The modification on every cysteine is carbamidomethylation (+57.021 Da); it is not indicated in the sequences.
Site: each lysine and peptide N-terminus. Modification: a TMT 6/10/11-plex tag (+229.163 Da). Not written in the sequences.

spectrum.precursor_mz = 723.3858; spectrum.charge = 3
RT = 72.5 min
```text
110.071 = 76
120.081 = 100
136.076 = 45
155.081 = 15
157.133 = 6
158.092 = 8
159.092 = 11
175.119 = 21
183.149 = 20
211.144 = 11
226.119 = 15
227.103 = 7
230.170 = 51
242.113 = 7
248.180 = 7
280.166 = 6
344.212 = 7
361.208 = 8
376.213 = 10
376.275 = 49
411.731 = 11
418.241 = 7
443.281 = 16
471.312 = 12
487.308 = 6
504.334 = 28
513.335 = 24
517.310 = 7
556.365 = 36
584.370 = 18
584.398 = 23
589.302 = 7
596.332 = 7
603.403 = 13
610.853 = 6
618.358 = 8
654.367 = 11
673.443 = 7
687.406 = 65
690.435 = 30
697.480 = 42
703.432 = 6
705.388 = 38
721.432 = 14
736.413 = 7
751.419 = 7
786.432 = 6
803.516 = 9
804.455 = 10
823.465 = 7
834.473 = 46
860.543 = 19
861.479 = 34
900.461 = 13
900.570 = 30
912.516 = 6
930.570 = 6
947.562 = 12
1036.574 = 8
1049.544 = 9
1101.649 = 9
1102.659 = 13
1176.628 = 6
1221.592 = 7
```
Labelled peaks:
120.081 → immonium F
687.406 → b4
230.170 → intact tag
834.473 → b5
705.388 → y7
556.365 → b3
861.479 → y9
175.119 → y1
443.281 → b2
947.562 → b6
804.455 → y8
1049.544 → y11
618.358 → y6
158.092 → y1-17
418.241 → y4
1221.592 → y13
517.310 → y5
344.212 → b1
1176.628 → b9
Sequence: NVIMFLGDGMGVSTVTAAR [secure]
Mods: only the fixed ones
Theoretical neutral mass: 2167.1332 Da
Bonds covered: 15 of 18
Observed mass: 2167.136 Da

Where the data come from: The analysed material came from Mus musculus. Sample conditions: strain: C57BL/6N; sex: male and female mixed in TMT set. The digest was prepared with trypsin. Peptides were fragmented with HCD and the spectra were recorded on Orbitrap Exploris 240.